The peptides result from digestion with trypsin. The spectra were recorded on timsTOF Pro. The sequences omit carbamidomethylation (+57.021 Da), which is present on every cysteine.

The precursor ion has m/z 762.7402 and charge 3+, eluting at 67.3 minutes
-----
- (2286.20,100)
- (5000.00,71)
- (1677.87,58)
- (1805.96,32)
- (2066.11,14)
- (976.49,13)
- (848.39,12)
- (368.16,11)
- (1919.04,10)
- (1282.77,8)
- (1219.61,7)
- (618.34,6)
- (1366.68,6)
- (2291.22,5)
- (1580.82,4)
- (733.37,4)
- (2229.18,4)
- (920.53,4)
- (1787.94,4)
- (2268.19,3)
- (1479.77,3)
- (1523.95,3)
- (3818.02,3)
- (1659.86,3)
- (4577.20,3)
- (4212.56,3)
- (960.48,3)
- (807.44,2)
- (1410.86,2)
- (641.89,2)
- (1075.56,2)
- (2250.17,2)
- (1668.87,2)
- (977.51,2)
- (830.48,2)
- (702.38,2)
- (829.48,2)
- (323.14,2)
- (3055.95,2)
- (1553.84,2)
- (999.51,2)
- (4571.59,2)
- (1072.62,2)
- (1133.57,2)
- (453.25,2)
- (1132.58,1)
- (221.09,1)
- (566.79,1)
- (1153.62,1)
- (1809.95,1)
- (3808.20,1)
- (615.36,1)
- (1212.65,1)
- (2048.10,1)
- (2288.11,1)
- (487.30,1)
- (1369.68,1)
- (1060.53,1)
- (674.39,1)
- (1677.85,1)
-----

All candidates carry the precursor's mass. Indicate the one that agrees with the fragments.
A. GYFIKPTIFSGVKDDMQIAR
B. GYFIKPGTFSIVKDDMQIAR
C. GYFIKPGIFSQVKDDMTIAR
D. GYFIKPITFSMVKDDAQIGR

A
Count the b and y ions that match: 23 for A, 16 for B, 8 for C and 13 for D.

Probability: 99%
Marked peaks: 221.09 b2 | 368.16 b3 | 487.30 y4 | 566.79 y10 2+ | 618.34 y5 | 733.37 y6 | 807.44 b7 | 848.39 y7 | 920.53 b8 | 976.49 y8 | 1075.56 y9 | 1132.58 y10 | 1133.57 y10 M+1 | 1219.61 y11 | 1366.68 y12 | 1479.77 y13 | 1553.84 b14 | 1580.82 y14 | 1659.86 y15-H2O | 1668.87 b15 | 1677.87 y15 | 1787.94 y16-H2O | 1805.96 y16 | 1919.04 y17 | 2048.10 y18-H2O | 2066.11 y18 | 2229.18 y19 | 2286.20 precursor